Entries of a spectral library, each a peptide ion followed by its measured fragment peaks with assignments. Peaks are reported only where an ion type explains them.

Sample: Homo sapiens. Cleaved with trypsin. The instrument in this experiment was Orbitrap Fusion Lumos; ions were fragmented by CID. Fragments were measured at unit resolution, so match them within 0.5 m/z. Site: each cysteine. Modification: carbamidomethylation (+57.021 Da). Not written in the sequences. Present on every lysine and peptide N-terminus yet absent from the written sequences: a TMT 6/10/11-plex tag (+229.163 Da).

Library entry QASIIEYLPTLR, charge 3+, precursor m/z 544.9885
{436.3, 23.6} [b6++]
{486.3, 100.0} [y4]
{487.5, 15.7} [y4 M+1]
{516.3, 26.4} [b3]
{517.8, 78.5} [b7++]
{574.4, 79.3} [b8++]
{599.4, 10.4} [y5]
{600.4, 5.0} [y5 M+1]
{629.3, 28.4} [b4]
{630.4, 6.3} [b4 M+1]
{742.4, 9.4} [b5]
{762.4, 22.4} [y6]
{871.5, 9.6} [b6]
{891.5, 15.1} [y7]
{892.6, 7.7} [y7 M+1]
{1034.6, 7.8} [b7]
Confidence: confident

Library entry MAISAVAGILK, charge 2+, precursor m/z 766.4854
{361.2, 18.3} [b1]
{376.2, 27.3} [y1]
{404.3, 6.9} [a2]
{432.2, 47.4} [b2]
{489.4, 43.3} [y2]
{517.4, 15.1} [a3]
{545.3, 57.6} [b3]
{602.4, 15.0} [y3]
{632.3, 34.5} [b4]
{633.2, 7.0} [b4 M+1]
{659.5, 69.1} [y4]
{660.6, 15.6} [y4 M+1]
{685.3, 24.2} [b5-H2O]
{703.4, 56.2} [b5]
{704.3, 4.9} [b5 M+1]
{730.5, 100.0} [y5]
{731.4, 12.1} [y5 M+1]
{757.5, 23.2} [parent-H2O++]
{774.4, 12.0} [a6]
{802.5, 71.8} [b6]
{803.3, 12.8} [b6 M+1]
{829.5, 60.0} [y6]
{830.6, 6.9} [y6 M+1]
{845.5, 5.8} [a7]
{873.5, 48.4} [b7]
{900.6, 38.3} [y7]
{930.5, 27.9} [b8]
{987.7, 94.9} [y8]
{988.5, 8.0} [y8 M+1]
{1043.6, 31.7} [b9]
{1044.5, 6.0} [b9 M+1]
{1100.8, 42.7} [y9]
{1156.7, 25.2} [b10]
{1171.7, 31.6} [y10]
Confidence: confident

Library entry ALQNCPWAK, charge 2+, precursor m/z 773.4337
{273.2, 6.6} [a1]
{301.3, 33.3} [b1]
{359.2, 29.1} [y1-NH3]
{360.2, 9.2} [y1-NH3 M+1]
{376.3, 27.4} [y1]
{414.3, 23.0} [b2]
{447.3, 36.7} [y2]
{514.4, 5.3} [a3]
{542.4, 28.4} [b3]
{656.4, 26.2} [b4]
{730.5, 85.3} [y4]
{764.7, 100.0} [parent-H2O++]
{799.5, 5.6} [b5-NH3]
{816.4, 64.0} [b5]
{872.5, 13.8} [y5-H2O]
{890.5, 42.7} [y5]
{913.4, 11.7} [b6]
{1004.5, 53.7} [y6]
{1005.4, 5.9} [y6 M+1]
{1082.5, 9.7} [b7-NH3]
{1099.5, 38.1} [b7]
{1132.5, 33.9} [y7]
{1170.6, 38.0} [b8]
{1171.7, 8.5} [b8 M+1]
{1245.7, 38.2} [y8]
Confidence: confident

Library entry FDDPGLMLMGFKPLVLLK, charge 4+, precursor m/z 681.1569
{301.9, 2.7} [y3++]
{376.3, 29.3} [y1]
{456.4, 19.5} [y6++]
{489.4, 24.4} [y2]
{490.4, 4.6} [y2 M+1]
{503.3, 23.7} [b7++]
{559.8, 58.3} [b8++]
{602.5, 16.9} [y3]
{603.6, 4.7} [y3 M+1]
{625.3, 31.0} [b9++]
{635.1, 15.7} [y7++]
{654.0, 38.8} [b10++]
{701.5, 5.9} [y4]
{702.5, 1.5} [y4 M+1]
{708.7, 34.1} [y8++]
{727.6, 15.7} [b11++]
{737.1, 98.2} [y9++]
{802.5, 26.1} [y10++]
{859.0, 3.8} [y11++]
{874.5, 14.4} [b6]
{875.5, 5.2} [b6 M+1]
{906.2, 100.0} [b12++]
{911.7, 57.3} [y6]
{912.6, 24.7} [y6 M+1]
{1005.5, 16.2} [b7]
{1006.5, 6.4} [b7 M+1]
{1011.3, 3.8} [b14++]
{1060.8, 8.3} [b15++]
{1117.2, 6.1} [b16++]
{1118.5, 7.5} [b8]
{1119.6, 4.0} [b8 M+1]
Confidence: confident

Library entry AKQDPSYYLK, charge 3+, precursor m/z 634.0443
{376.3, 2.0} [y1]
{451.4, 100.0} [b4++]
{489.4, 2.3} [y2]
{706.7, 3.2} [b8++]
{763.2, 2.4} [b9++]
{999.6, 27.2} [y6]
{1000.6, 20.6} [y6 M+1]
Confidence: fairly confident

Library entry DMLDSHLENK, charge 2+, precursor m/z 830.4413
{345.2, 14.5} [b1]
{376.3, 9.2} [y1]
{448.2, 3.3} [a2]
{473.3, 3.4} [y2-NH3]
{476.2, 12.3} [b2]
{490.3, 19.6} [y2]
{561.3, 2.8} [a3]
{589.3, 15.7} [b3]
{619.4, 22.5} [y3]
{658.4, 11.1} [y9++]
{704.4, 93.5} [b4]
{705.2, 6.3} [b4 M+1]
{732.5, 29.7} [y4]
{733.6, 3.1} [y4 M+1]
{791.4, 13.4} [b5]
{792.4, 2.8} [b5 M+1]
{821.6, 57.4} [parent-H2O++]
{869.5, 15.1} [y5]
{900.5, 4.7} [a6]
{928.5, 20.3} [b6]
{938.5, 3.8} [y6-H2O]
{939.5, 3.9} [y6-NH3]
{956.5, 100.0} [y6]
{957.5, 7.0} [y6 M+1]
{1041.5, 16.9} [b7]
{1042.5, 3.0} [b7 M+1]
{1071.5, 27.8} [y7]
{1142.5, 2.7} [a8]
{1170.5, 23.2} [b8]
{1184.7, 10.4} [y8]
{1284.6, 10.3} [b9]
{1285.6, 4.9} [b9 M+1]
{1315.6, 15.5} [y9]
Confidence: confident